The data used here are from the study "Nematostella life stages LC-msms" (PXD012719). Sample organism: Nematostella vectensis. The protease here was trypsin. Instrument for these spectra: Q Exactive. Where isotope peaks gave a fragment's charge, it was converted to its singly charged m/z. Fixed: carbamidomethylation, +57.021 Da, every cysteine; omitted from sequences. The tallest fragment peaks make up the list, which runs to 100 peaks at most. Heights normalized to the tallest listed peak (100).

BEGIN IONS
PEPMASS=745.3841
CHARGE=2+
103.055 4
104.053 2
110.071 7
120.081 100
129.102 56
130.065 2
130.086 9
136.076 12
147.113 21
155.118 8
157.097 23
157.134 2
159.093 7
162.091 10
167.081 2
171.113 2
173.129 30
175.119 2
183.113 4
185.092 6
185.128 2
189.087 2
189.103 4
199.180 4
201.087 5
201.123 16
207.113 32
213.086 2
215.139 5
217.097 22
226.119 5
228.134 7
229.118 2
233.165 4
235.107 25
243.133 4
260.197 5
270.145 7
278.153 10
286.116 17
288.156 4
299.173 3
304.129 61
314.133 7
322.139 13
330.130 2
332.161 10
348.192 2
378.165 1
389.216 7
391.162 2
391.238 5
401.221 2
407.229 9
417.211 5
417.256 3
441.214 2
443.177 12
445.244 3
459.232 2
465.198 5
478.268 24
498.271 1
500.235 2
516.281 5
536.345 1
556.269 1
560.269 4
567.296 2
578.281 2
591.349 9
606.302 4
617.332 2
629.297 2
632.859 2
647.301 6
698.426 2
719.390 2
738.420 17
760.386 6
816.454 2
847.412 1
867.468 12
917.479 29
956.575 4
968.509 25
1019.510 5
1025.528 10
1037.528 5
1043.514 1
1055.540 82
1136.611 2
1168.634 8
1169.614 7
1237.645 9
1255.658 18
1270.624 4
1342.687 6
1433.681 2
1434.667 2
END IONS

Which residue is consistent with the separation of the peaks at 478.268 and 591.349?
Gap 113.081: leucine or isoleucine (L/I), residue mass 113.084.

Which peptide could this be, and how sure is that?
1. FSSISTEFLSLMK	0.99

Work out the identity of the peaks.
y(1) 147.113 | y(2) 278.153 | y(3) 391.238 | y(4) 478.268 | y(5) 591.349 | y(6) 738.420 | y(7) 867.468 | y(8) 968.509 | y(9) 1055.540 | y(10) 1168.634 | y(11) 1255.658 | y(12) 1342.687 | b(2) 235.107 | b(3) 322.139 | y(1)-18 129.102 | y(1)-17 130.086 | y(9)-18 1037.528 | y(11)-18 1237.645 | b(2)-18 217.097 | b(3)-18 304.129 | b(4)-18 417.211 | a(2) 207.113 | int(SI-28) 173.129 | int(SI-18) 183.113 | int(ST) 189.087 | int(SI) 201.123 | int(SSI-18) 270.145 | int(SSI) 288.156 | int(SLM) 332.161 | int(FLS) 348.192 | int(TEF) 378.165 | int(LSLM) 445.244 | int(STEF) 465.198 | imm(M) 104.053 | imm(F) 120.081